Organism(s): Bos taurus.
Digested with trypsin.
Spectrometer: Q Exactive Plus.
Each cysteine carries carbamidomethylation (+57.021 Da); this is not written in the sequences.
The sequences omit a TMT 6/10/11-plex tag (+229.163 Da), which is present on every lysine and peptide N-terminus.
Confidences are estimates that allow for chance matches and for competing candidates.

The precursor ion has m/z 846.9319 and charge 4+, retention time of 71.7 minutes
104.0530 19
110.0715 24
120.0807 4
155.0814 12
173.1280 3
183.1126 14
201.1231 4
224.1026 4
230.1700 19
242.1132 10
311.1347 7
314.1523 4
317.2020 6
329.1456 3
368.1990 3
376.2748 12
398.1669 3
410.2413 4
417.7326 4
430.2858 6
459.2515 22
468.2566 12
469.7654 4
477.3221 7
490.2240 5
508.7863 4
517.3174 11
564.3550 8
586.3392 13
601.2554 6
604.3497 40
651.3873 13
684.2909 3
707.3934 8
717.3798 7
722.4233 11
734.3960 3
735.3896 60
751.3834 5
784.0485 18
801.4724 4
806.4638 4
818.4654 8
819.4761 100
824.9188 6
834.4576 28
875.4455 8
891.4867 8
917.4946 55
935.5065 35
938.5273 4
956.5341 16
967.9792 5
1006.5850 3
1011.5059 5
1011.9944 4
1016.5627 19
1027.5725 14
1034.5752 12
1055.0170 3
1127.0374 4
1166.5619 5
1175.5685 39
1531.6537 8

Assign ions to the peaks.
y1 +K 376.2748
y2 +T 477.3221
y3 +S 564.3550
y4 +S 651.3873
y5 +A 722.4233
y6 +P 819.4761
y6^2 410.2413
y7 +H 956.5341
y8 +A 1027.5725
y12^2 751.3834
y13^2 +F 824.9188
y14^2 +T 875.4455
b1 +S 317.2020
b5 735.3896
b6 +V 834.4576
y6-18 801.4724
y7-18 938.5273
y7-18^2 469.7654
b5-18 717.3798
a5 707.3934
a6 806.4638
VT-28 internal 173.1280
VT-18 internal 183.1126
VT internal 201.1231
M immonium 104.0530
H immonium 110.0715
F immonium 120.0807
cleaved tag 230.1700

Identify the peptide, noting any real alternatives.
1. SSMVTVPASTSETQTFTCNVAHPASSTK (probable)

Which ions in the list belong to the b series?
b1, b5 and b6.

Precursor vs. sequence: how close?
That is an error of +7.1 ppm, since the calculated m/z is 846.9259.

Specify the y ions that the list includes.
y1, y2, y3, y4, y5, y6, y7, y8, y12, y13 and y14.

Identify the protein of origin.
Ig-like domain-containing protein (A0A3Q1LPG0), residues 67 to 94 (other genes whose proteins hold it: 1).